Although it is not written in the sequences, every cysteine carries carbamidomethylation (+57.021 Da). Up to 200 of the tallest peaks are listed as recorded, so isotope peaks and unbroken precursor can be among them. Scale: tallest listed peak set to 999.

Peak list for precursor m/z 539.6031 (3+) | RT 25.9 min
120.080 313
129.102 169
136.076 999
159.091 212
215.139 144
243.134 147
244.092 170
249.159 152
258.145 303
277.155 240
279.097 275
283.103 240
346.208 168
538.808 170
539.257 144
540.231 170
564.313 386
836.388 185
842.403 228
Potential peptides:
1. IYVQDGVYDAFAQK: 90%
Modified residues: none; Chemical formula: C75H109N17O23; Mass error: -0.5 ppm; Bond coverage: 4 of 13; Measured neutral mass: 1615.787 Da
Ion assignments: 346.208 (y3 +AQK); 564.313 (y5 +AF); 842.403 (y7 +YD); 277.155 (b2 +IY); 129.102 (y1-H2O); 258.145 (y2-NH3); 249.159 (a2); 244.092 (int(QD)); 279.097 (int(YD)); 120.080 (imm F); 136.076 (imm Y)

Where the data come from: Sample details: material: biological traces on historical clothing; extract: SDS-PAGE single band, trypsin digest. Protein digestion was performed with trypsin. Instrument = Orbitrap Astral.